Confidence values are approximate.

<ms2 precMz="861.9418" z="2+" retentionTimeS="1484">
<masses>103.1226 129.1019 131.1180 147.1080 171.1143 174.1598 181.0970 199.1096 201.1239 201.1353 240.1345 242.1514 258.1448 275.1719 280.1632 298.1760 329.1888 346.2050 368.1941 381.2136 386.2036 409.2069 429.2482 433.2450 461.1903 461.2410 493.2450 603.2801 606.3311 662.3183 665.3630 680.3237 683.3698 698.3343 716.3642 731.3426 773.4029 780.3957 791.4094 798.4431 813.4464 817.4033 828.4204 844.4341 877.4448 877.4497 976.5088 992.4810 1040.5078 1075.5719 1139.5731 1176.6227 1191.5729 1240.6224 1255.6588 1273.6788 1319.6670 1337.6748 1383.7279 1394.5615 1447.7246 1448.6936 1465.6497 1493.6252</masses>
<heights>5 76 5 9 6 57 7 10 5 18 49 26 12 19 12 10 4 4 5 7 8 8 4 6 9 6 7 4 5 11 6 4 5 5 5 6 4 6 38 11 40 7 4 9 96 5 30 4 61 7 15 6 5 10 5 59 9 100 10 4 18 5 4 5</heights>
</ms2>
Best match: GSIQPTVYPSSLM[+15.9949]AQK
Confidence in the match: 0.99
Could also be: none close
Molecular formula: C75H123N19O25S
Bonds covered: 11 of 15
Neutral mass: 1721.869 Da
Fragment assignments: y_1-H2O 129.1019 | int(PT-CO) 171.1143 | int(PT-H2O) 181.0970 | int(PT) 199.1096 | int(SI) 201.1239 | b_3-H2O 240.1345 | int(IQ) 242.1514 | b_3 258.1448 | y_2 275.1719 | int(PTV-H2O) 280.1632 | int(PTV) 298.1760 | y_3 346.2050 | b_4-H2O 368.1941 | b_4 386.2036 | y_4-CH4SO 429.2482 | int(PTVY) 461.2410 | y_4 493.2450 | int(PSSLM[+15.9949]A) 603.2801 | y_5 606.3311 | b_7-H2O 665.3630 | b_7 683.3698 | y_7 780.3957 | y_8-CH4SO 813.4464 | b_8-H2O 828.4204 | y_8 877.4448 | y_9-CH4SO 976.5088 | y_9 1040.5078 | y_10-CH4SO 1075.5719 | y_10 1139.5731 | y_11-CH4SO 1176.6227 | y_11 1240.6224 | y_12-CH4SO 1273.6788 | y_12-H2O 1319.6670 | y_12 1337.6748 | y_13-H2O 1447.7246 | b_14 1448.6936

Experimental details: Cleavage enzyme: trypsin.